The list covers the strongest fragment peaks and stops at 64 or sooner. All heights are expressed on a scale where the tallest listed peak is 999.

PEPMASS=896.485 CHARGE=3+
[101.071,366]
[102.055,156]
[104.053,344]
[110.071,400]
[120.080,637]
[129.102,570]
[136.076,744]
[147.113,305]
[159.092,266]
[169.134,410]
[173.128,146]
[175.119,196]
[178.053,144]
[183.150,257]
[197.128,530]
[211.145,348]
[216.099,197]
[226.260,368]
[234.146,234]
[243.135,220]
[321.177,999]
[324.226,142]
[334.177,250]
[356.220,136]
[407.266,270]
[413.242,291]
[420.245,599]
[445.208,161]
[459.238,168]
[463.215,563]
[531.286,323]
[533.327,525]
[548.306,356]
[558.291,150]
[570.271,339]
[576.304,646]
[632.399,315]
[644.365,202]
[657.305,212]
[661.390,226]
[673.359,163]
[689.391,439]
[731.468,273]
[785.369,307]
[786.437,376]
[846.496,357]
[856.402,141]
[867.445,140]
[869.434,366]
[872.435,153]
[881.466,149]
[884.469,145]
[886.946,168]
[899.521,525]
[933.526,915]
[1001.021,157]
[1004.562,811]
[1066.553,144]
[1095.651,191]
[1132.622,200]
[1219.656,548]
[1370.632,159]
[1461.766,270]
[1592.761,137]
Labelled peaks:
147.113 → y1
234.146 → y2
321.177 → y3
420.245 → y4
533.327 → y5
632.399 → y6
731.468 → y7
846.496 → y8
933.526 → y9
1004.562 → y10
1132.622 → y11
1219.656 → y12
1461.766 → y15
334.177 → b3
463.215 → b4
576.304 → b5
689.391 → b6
786.437 → b7
899.521 → b8
1095.651 → b10
129.102 → y1-H2O
445.208 → b4-H2O
558.291 → b5-H2O
548.306 → a5
661.390 → a6
169.134 → PV-CO internal
183.150 → LP-CO internal
197.128 → PV internal
211.145 → LP internal
216.099 → QS internal
243.135 → IE internal
324.226 → ILP internal
356.220 → IEI internal
407.266 → PLPV internal
413.242 → GIEI internal
570.271 → PVMGGQ internal
101.071 → imm. Q
102.055 → imm. E
104.053 → imm. M
136.076 → imm. Y
Best match: YGIEILPLPVMGGQSQASDVVIVSSK
Posterior probability: 99%
Other candidates: nothing close
Elemental formula: C120H199N29O38S
Monoisotopic mass: 2686.4252 Da
Cleavages seen: 20 of 25
Order not fixed by the main ion series: Y1-I3, P9-V10, G12-Q14

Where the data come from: Proteins were proteolysed with trypsin. Instrument | Orbitrap Exploris 480.